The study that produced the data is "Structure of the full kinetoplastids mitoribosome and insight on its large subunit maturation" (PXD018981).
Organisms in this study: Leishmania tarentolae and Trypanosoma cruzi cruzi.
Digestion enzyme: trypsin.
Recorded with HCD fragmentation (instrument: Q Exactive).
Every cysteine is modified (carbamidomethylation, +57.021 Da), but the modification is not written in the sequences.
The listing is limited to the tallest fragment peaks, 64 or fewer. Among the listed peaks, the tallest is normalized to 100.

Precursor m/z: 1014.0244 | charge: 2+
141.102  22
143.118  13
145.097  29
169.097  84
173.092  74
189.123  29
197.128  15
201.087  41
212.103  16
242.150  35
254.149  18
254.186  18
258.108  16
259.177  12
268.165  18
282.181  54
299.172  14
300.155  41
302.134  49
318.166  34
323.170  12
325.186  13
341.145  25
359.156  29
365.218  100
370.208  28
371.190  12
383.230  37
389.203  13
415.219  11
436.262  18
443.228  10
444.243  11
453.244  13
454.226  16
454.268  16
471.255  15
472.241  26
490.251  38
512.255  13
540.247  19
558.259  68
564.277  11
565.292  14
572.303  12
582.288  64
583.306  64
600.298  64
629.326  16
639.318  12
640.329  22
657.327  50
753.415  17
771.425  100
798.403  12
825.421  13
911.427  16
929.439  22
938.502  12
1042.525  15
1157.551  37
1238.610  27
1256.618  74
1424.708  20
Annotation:
* 189.123 = y2
* 318.166 = y3
* 389.203 = y4
* 490.251 = y5
* 771.425 = y8
* 242.150 = b3
* 370.208 = b4
* 471.255 = b5
* 600.298 = b6
* 798.403 = b8
* 929.439 = b9
* 1042.525 = b10
* 1157.551 = b11
* 1256.618 = b12
* 1424.708 = b14
* 300.155 = y3-18
* 371.190 = y4-18
* 472.241 = y5-18
* 753.415 = y8-18
* 453.244 = b5-18
* 454.226 = b5-17
* 582.288 = b6-18
* 911.427 = b9-18
* 1238.610 = b12-18
* 572.303 = a6
* 141.102 = PA-28 internal
* 145.097 = TA-28 internal
* 169.097 = PA internal
* 173.092 = TA internal
* 197.128 = VP internal
* 201.087 = AE internal
* 258.108 = AEG internal
* 268.165 = VPA internal
* 282.181 = PAI internal
* 299.172 = GLQ internal
* 302.134 = TAE internal
* 341.145 = QTE-18 internal
* 359.156 = QTE internal
* 383.230 = PAIT internal
* 415.219 = ITAE internal
* 443.228 = PTML internal
* 454.268 = PAITA internal
* 558.259 = PTMLD internal
* 583.306 = PAITAE internal
* 657.327 = PTMLDV internal
Putative peptide: AGLQTEPTMLDVPAITAEGI
Confidence in the match: near certain, 99%
Mods: none; Formula: C88H147N21O31S; Theoretical neutral mass: 2026.0293 Da; Precursor error: +2.5 ppm; Protein: Ribosomal protein L22p/L17e (LtaPh_2208300, A0A640KFR6); Position in protein: 260-279; Species: Leishmania tarentolae; Residues the ladder does not order: A1-L3, P7-T8, P13-A14, G19-I20